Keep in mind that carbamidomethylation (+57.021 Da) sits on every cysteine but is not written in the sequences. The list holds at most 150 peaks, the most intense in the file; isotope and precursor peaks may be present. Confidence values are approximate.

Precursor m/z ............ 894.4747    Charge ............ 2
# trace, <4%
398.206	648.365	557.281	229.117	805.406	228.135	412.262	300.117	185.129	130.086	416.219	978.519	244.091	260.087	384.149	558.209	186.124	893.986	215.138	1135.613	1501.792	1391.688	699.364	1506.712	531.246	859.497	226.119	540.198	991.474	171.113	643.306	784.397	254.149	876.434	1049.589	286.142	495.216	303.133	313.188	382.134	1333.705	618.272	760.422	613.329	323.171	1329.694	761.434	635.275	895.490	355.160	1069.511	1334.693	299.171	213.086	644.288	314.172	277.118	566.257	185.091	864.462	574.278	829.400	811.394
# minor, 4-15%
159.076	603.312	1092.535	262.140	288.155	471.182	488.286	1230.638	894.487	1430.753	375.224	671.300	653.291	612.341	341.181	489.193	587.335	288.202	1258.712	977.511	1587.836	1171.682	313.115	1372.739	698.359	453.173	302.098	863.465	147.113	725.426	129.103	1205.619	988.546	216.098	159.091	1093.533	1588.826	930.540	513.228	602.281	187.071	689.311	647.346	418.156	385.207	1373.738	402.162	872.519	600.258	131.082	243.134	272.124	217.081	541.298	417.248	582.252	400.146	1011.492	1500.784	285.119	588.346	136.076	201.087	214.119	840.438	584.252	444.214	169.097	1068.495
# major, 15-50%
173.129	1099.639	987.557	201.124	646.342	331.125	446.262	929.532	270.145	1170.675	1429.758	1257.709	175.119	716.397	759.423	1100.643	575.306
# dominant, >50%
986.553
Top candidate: SISAGDSAIGGLIAEALDK [confident, 99%]
Mods: none
Monoisotopic mass: 1786.9313 Da
Intensity explained: 60%
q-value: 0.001
Observed mass: 1786.935 Da
Termini: one end was not made by the enzyme
Matched peaks: 129.103 y1-H2O, 130.086 y1-NH3, 131.082 internal SA-CO, 147.113 y1, 159.076 internal SA, 171.113 internal IG, 173.129 a2, 185.129 internal AI, 201.087 internal AE, 201.124 b2, 216.098 internal SAG, 228.135 internal IGG, 229.117 internal LD, 244.091 internal AGD, 260.087 internal GDS, 262.140 y2, 270.145 b3-H2O, 272.124 internal AEA, 288.155 b3, 299.171 internal AIGG, 314.172 internal IAE, 331.125 internal SAGD, 341.181 b4-H2O, 375.224 y3, 385.207 internal IAEA, 398.206 b5-H2O, 416.219 b5, 446.262 y4, 513.228 b6-H2O, 531.246 b6, 575.306 y5, 600.258 b7-H2O, 618.272 b7, 646.342 y6, 647.346 y6 isotope, 671.300 b8-H2O, 689.311 b8, 759.423 y7, 760.422 y7 isotope, 872.519 y8, 929.532 y9, 930.540 y9 isotope, 986.553 y10, 987.557 y10 isotope, 1099.639 y11, 1100.643 y11 isotope, 1170.675 y12, 1171.682 y12 isotope, 1257.709 y13, 1258.712 y13 isotope, 1372.739 y14, 1373.738 y14 isotope, 1429.758 y15, 1430.753 y15 isotope, 1500.784 y16, 1501.792 y16 isotope, 1587.836 y17, 1588.826 y17 isotope

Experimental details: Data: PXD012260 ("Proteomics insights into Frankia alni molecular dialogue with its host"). Organism of origin: Frankia alni ACN14a. Recorded for this sample: strain: ACN14a. The digestion used trypsin. The data come from Q Exactive.